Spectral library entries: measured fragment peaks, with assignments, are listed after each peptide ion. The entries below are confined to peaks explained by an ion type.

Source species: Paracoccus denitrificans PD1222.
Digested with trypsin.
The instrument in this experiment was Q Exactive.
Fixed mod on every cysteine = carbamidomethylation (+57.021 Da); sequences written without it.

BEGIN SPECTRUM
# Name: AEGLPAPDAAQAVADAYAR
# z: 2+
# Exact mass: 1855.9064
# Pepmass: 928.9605
141.103, 104 [internal PA-CO]
169.097, 170 [internal PA]
173.092, 62 [a2]
175.119, 65 [y1]
201.087, 300 [b2]
213.087, 31 [internal PD]
258.109, 971 [b3]
284.125, 119 [internal APD]
300.155, 41 [internal EGL]
343.198, 406 [a4]
355.161, 138 [internal APDA]
371.192, 133 [b4]
381.176, 61 [internal PAPD]
397.208, 31 [internal EGLP]
480.257, 254 [y4]
483.221, 60 [internal PDAAQ]
511.288, 151 [a6]
539.282, 91 [b6]
554.256, 56 [internal PDAAQA]
595.283, 107 [y5]
651.309, 74 [y13-NH3++]
659.825, 336 [y13++]
666.324, 173 [y6]
743.869, 282 [y15++]
765.390, 173 [y7]
836.428, 231 [y8]
964.487, 163 [y9]
1035.523, 154 [y10]
1106.563, 173 [y11]
1221.590, 77 [y12]
1318.641, 794 [y13]
1389.684, 134 [y14]
1486.730, 999 [y15]
END SPECTRUM
Assignment confidence: confident, 99%

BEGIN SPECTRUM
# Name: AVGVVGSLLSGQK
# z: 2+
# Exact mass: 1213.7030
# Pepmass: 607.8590
84.045, 96 [imm(Q-NH3)]
84.082, 77 [imm(K-NH3)]
86.097, 679 [imm(L/I)]
101.072, 92 [imm(Q)]
129.103, 539 [y1-H2O]
143.118, 999 [a2]
147.113, 99 [y1]
157.098, 112 [internal VG]
171.113, 664 [b2]
228.135, 712 [b3]
256.165, 109 [internal VGV]
258.145, 77 [y2-NH3]
299.208, 455 [a4]
327.203, 409 [b4]
332.192, 121 [y3]
419.225, 254 [y4]
732.429, 103 [y7]
789.447, 599 [y8]
870.500, 63 [y9-H2O]
888.516, 710 [y9]
1044.605, 380 [y11]
END SPECTRUM
Assignment confidence: confident, 99%

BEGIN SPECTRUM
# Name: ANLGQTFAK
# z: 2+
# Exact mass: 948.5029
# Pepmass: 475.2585
84.045, 53 [imm(Q-NH3)]
84.082, 139 [imm(K-NH3)]
86.097, 597 [imm(L/I)]
101.072, 259 [imm(Q)]
120.081, 61 [imm(F)]
129.103, 219 [y1-H2O]
130.087, 167 [y1-NH3]
147.113, 373 [y1]
158.093, 142 [a2]
169.061, 345 [b2-NH3]
171.113, 55 [internal LG]
186.088, 999 [b2]
200.139, 146 [y2-H2O]
218.150, 179 [y2]
287.135, 61 [internal GQT]
299.171, 57 [b3]
339.166, 47 [b4-NH3]
365.219, 120 [y3]
466.267, 181 [y4]
577.300, 51 [y5-NH3]
594.327, 113 [y5]
651.346, 571 [y6]
764.430, 241 [y7]
END SPECTRUM
Assignment confidence: confident, 99%

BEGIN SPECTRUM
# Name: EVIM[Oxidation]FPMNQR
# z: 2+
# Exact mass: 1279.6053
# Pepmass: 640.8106
101.072, 102 [imm(Q)]
102.056, 67 [a1]
104.053, 73 [imm(M)]
120.081, 385 [imm(F)]
175.119, 499 [y1]
201.123, 453 [a2]
211.108, 322 [b2-H2O]
229.118, 463 [b2]
261.127, 260 [internal IM[Oxidation]]
267.115, 248 [internal M[Oxidation]F-CO]
295.113, 66 [internal M[Oxidation]F]
324.193, 346 [b3-H2O]
471.227, 74 [b4-H2O]
645.315, 999 [y5]
792.382, 611 [y6]
939.417, 108 [y7]
988.509, 81 [y8-CH4SO]
1052.509, 80 [y8]
END SPECTRUM
Assignment confidence: confident, 99%

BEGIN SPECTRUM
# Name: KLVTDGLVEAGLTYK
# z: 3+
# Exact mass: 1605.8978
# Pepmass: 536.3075
129.103, 637 [y1-H2O]
130.087, 174 [y1-NH3]
136.076, 359 [imm(Y)]
147.113, 367 [y1]
310.177, 322 [y2]
411.224, 383 [y3]
581.330, 495 [y5]
614.352, 400 [b6]
652.372, 645 [y6]
699.443, 191 [a7]
727.434, 999 [b7]
763.401, 227 [y7-H2O]
781.408, 768 [y7]
826.497, 179 [b8]
880.476, 183 [y8]
END SPECTRUM
Assignment confidence: confident, 99%